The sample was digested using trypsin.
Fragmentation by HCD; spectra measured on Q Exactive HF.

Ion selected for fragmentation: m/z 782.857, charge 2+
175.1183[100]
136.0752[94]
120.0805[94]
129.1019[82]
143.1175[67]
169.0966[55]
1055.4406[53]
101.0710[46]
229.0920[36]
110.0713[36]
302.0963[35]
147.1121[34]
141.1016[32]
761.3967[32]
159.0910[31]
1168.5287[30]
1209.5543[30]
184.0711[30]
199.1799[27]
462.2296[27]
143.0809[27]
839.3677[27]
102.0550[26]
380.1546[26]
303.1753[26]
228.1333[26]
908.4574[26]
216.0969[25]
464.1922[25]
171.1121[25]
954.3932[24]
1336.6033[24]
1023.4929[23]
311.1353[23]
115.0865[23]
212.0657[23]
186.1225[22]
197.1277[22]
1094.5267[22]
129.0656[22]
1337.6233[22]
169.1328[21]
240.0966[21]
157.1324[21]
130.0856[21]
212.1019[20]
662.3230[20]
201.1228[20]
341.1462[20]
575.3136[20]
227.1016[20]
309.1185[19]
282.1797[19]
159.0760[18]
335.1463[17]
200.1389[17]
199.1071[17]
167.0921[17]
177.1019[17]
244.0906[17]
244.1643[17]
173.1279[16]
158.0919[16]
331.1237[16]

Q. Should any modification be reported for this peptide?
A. Yes. Modification entry: carbamidomethylation on C12.

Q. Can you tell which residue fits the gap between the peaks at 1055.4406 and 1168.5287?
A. Gap 113.0881: leucine or isoleucine (L/I), residue mass 113.0841.

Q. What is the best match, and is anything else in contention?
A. NNPALTDFIDEC(cam)R
ID confidence: 0.99

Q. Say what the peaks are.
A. y1 175.1183 | y2 335.1463 | y3 464.1922 | y6 839.3677 | y7 954.3932 | y8 1055.4406 | y9 1168.5287 | y11 1336.6033 | b2 229.0920 | y1-17 158.0919 | b2-17 212.0657 | b3-17 309.1185 | b4-17 380.1546 | PAL internal 282.1797 | E immonium 102.0550 | F immonium 120.0805

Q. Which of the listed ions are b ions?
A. b2.

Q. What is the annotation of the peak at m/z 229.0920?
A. m/z 229.0920, ion b2, the first 2 residues (NN), charge 1+.

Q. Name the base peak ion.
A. The ion observed at m/z 175.1183 is y1. It represents the last residue (R), charge 1+.

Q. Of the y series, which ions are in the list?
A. y1, y2, y3, y6, y7, y8, y9 and y11.